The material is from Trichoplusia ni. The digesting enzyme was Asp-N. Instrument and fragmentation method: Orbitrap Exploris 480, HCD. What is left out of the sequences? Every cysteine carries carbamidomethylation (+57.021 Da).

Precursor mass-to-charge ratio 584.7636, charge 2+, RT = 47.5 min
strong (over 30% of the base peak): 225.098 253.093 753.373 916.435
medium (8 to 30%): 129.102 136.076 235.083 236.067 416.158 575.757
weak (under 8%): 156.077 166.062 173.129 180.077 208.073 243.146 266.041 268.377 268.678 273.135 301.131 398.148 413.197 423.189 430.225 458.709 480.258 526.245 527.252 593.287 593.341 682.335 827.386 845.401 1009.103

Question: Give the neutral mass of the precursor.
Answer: 1167.513 Da = 2 × (m/z − 1.00728).

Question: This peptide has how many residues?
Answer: 9 residues long.

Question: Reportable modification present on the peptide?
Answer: No, none.

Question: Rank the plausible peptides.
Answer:
  DHYCLRAYA | almost certain

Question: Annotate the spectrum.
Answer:
mz,ion
480.26,y4+
593.34,y5+
753.37,y6+
916.44,y7+
527.25,y8++
253.09,b2+
416.16,b3+
423.19,b6++
458.71,b7++
235.08,b2-H2O+
398.15,b3-H2O+
225.10,a2+
575.76,parent-H2O++
273.14,int. HY-CO
301.13,int. HY
430.23,int. CLR
593.29,int. YCLR
136.08,immonium Y

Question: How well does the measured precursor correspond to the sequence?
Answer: Theoretical m/z 584.7638; mass error -0.4 ppm.

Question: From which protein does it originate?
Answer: T-complex protein 1 subunit delta (LOC113497142, A0A7E5VVN0), residues 443 to 451.